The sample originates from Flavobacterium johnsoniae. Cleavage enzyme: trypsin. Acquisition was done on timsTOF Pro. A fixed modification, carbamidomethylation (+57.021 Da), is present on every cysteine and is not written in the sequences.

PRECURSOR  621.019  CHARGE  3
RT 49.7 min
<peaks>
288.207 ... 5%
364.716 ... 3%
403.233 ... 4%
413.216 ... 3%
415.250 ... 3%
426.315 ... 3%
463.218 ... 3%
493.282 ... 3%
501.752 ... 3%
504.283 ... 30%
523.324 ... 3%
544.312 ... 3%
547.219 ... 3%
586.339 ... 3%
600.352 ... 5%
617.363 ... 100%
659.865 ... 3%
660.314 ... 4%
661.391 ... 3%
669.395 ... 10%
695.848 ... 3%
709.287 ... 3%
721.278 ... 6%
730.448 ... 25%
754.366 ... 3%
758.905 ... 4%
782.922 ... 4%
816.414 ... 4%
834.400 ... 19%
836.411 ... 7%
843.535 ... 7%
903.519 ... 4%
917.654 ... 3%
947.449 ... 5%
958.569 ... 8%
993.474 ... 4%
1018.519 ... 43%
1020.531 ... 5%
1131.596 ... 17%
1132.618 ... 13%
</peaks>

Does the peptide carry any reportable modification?
No, nothing to report.

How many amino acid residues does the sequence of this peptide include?
Length: 16 residues.

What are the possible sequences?
AIIKNESFDLILTDLR - almost certain

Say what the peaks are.
mz,ion
617.363,y5
1018.519,b9
504.283,y4
730.448,y6
1131.596,b10
669.395,b6
958.569,y8
843.535,y7
288.207,y2
403.233,y3
463.218,SFDL internal
426.315,b4
544.312,y9-H2O++
523.324,b5-NH3